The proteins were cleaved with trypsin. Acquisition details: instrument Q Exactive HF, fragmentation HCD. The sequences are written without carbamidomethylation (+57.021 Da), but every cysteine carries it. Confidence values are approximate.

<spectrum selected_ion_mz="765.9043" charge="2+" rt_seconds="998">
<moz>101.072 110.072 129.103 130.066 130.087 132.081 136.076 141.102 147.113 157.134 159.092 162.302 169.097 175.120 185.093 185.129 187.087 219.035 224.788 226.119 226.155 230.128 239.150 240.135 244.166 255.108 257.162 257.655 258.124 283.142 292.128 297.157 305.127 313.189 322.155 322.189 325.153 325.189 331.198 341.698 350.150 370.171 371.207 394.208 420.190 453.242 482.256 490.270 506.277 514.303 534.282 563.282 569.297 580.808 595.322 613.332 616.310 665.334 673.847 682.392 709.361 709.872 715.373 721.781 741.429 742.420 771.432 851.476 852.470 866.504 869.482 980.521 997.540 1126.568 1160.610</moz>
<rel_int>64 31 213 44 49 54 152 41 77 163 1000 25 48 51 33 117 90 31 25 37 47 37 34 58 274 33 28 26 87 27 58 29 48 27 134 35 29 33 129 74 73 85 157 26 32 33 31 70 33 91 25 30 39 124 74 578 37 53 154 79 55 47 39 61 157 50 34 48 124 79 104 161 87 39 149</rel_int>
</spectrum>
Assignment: LAWYQQKPGQSPK, probability 99%
PTMs: none
Molecular formula: C71H107N19O19
Calculated mass: 1529.7991 Da
Precursor mass error: -3.3 ppm
Observed mass: 1529.794 Da
Peak annotations: y1+ = 147.113, y2+ = 244.166, y3+ = 331.198, y6+ = 613.332, y7+ = 741.429, y8+ = 869.482, y9+ = 997.540, y10+ = 1160.610, y10++ = 580.808, y11++ = 673.847, y12++ = 709.361, b2+ = 185.129, b3+ = 371.207, y1-H2O+ = 129.103, y1-NH3+ = 130.087, y2-H2O+ = 226.155, y3-H2O+ = 313.189, y6-H2O+ = 595.322, y8-H2O+ = 851.476, y9-NH3+ = 980.521, y9-H2O++ = 490.270, y11-NH3++ = 665.334, a2+ = 157.134, SP internal = 185.093, AW-CO internal = 230.128, QK internal = 257.162, AW internal = 258.124, PGQ internal = 283.142, YQ internal = 292.128, WY-CO internal = 322.155, WY internal = 350.150, PGQS internal = 370.171, YQQ internal = 420.190, Imm-Q = 101.072, Imm-Y = 136.076, Imm-W = 159.092